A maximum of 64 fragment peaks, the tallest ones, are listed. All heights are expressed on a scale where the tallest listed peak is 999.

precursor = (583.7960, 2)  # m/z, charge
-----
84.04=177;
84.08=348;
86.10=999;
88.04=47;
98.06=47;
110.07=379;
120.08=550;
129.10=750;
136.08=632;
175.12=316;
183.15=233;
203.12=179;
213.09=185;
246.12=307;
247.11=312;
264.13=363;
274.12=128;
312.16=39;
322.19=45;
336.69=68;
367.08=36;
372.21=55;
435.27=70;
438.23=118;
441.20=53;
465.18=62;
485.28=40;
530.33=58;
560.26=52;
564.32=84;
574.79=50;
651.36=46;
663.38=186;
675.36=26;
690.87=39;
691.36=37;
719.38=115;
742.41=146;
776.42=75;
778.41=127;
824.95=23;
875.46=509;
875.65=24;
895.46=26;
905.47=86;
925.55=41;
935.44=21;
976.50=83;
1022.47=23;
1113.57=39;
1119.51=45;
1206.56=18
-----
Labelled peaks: 86.10 imm L/I, 136.08 imm Y, 120.08 imm F, 875.46 y7+, 264.13 a2+, 175.12 y1+, 663.38 y5+, 213.09 int PD, 84.04 imm E-H2O, 274.12 b2-H2O+, 778.41 y6+, 438.23 y7++, 564.32 y4+, 435.27 y3+, 441.20 int PDVE, 574.79 parent-H2O++, 88.04 imm D, 322.19 y2+, 312.16 int PDV
Candidate peptides:
  QYPDVEIFR, 0.99
Formula: C54H79N13O16; Monoisotopic mass: 1165.5768 Da; Mass error: +0.6 ppm; Intensity explained: 55%; Backbone bonds with an ion: 7 of 8; From protein: Histone-lysine N-methyltransferase, H3 lysine-36 specific (Nsd1, O88491); Protein positions: 1838-1846; Species: Mus musculus; Stretches of unproven order: Q1-Y2

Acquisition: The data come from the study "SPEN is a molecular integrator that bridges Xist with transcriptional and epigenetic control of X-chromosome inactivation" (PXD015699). Sample: Mus musculus. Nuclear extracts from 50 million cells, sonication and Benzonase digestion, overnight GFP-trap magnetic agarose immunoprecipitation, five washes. Proteins were subjected to digestion with trypsin. Measured on Q Exactive HF-X (HCD).